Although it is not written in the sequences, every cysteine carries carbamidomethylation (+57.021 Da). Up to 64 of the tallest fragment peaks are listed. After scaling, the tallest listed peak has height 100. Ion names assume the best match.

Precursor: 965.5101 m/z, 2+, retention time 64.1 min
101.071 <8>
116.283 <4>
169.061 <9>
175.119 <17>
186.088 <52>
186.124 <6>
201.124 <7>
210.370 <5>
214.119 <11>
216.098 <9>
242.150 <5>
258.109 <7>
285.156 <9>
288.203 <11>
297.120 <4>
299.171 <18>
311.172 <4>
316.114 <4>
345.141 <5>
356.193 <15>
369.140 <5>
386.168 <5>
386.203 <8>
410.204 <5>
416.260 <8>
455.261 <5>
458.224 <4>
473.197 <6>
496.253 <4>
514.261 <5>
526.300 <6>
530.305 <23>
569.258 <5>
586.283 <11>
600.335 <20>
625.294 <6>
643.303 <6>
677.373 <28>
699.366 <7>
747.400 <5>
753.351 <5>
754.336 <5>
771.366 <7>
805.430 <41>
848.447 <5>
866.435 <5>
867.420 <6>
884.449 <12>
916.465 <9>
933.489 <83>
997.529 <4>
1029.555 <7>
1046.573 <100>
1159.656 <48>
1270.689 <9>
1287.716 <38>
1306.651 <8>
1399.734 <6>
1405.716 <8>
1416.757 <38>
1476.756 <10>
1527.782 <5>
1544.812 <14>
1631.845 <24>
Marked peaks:
imm Q: 101.071
b2-NH3: 169.061
y1: 175.119
b2: 186.088
LS internal: 201.124
SQ internal: 216.098
QL internal: 242.150
QE internal: 258.109
y2: 288.203
b3: 299.171
SQE internal: 345.141
QEQ internal: 386.168
b4: 386.203
y3: 416.260
LSQE internal: 458.224
SQEQ internal: 473.197
b5-H2O: 496.253
b5: 514.261
y4: 530.305
b6-H2O: 625.294
b6: 643.303
y5: 677.373
b7-H2O: 753.351
b7-NH3: 754.336
b7: 771.366
y6: 805.430
b8-H2O: 866.435
b8-NH3: 867.420
b8: 884.449
y7-NH3: 916.465
y7: 933.489
b9: 997.529
y8-NH3: 1029.555
y8: 1046.573
y9: 1159.656
y10-NH3: 1270.689
y10: 1287.716
y11-NH3: 1399.734
y11: 1416.757
y12-NH3: 1527.782
y12: 1544.812
y13: 1631.845
Possible identities:
* GQLSQEQIIQQFNQLR [confident]
Chemical formula: C83H136N26O27; Precursor mass error: -0.6 ppm; Matched intensity: 81%; Protein match: Prefoldin subunit 2-like (LOC116291825, A0A6P8HEP8); Protein positions: 14-29; Measured neutral mass: 1929.006 Da
Likely interfering peptide: NVAAVAVETDITFPQVEK (2+), giving b2 214.119, b3 285.156, b4 356.193, b5 455.261, b6 526.300, y5 600.335, y6 747.400, y7 848.447, y11 1306.651, y12 1405.716, y13 1476.756

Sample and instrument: Sample organism: Actinia fragacea. Sample details: extract: SDT buffer protein extract, trypsin digest. Protein digestion was performed with trypsin. The spectra come from Q Exactive HF, and fragmentation was by HCD.